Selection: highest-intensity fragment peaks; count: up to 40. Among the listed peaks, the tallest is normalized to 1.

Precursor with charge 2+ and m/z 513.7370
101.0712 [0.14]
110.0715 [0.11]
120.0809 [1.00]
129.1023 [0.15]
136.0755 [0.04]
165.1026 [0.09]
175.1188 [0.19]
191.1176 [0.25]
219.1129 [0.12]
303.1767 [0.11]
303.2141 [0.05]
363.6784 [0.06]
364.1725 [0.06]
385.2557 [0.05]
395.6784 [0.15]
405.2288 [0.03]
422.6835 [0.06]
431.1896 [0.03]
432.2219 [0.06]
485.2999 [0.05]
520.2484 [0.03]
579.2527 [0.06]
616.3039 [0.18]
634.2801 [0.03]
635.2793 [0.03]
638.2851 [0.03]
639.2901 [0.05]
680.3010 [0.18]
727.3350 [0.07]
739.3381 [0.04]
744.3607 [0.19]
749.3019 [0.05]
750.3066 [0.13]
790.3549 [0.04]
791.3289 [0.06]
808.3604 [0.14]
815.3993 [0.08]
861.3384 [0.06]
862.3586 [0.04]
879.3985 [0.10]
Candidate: FAQTM(+15.99)EQR
Estimated confidence: 0.99
Modified residues: oxidation on M5 | Formula: C42H67N13O15S | Calculated monoisotopic mass: 1025.4600 Da | Mass error: -0.6 ppm | Explained intensity: 70% | Cleavages seen: 7 of 7
Annotation:
101.0712 [0.14] Imm-Q
110.0715 [0.11] ?
120.0809 [1.00] Imm-F
129.1023 [0.15] ?
136.0755 [0.04] ?
165.1026 [0.09] ?
175.1188 [0.19] y1
191.1176 [0.25] a2
219.1129 [0.12] b2
303.1767 [0.11] y2
303.2141 [0.05] ?
363.6784 [0.06] ?
364.1725 [0.06] ?
385.2557 [0.05] ?
395.6784 [0.15] y6-18^2+
405.2288 [0.03] ?
422.6835 [0.06] ?
431.1896 [0.03] b4-17
432.2219 [0.06] y3
485.2999 [0.05] ?
520.2484 [0.03] ?
579.2527 [0.06] y4
616.3039 [0.18] y5-64
634.2801 [0.03] ?
635.2793 [0.03] ?
638.2851 [0.03] ?
639.2901 [0.05] ?
680.3010 [0.18] y5
727.3350 [0.07] ?
739.3381 [0.04] ?
744.3607 [0.19] y6-64
749.3019 [0.05] ?
750.3066 [0.13] ?
790.3549 [0.04] y6-18
791.3289 [0.06] y6-17
808.3604 [0.14] y6
815.3993 [0.08] y7-64
861.3384 [0.06] ?
862.3586 [0.04] ?
879.3985 [0.10] y7

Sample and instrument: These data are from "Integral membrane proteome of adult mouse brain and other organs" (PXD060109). The sample was sourced from Mus musculus. The sample: genotype: wild type; material: forebrain; extract: integral membrane fraction (carbonate-extracted); time: adult. Digestion enzyme: trypsin.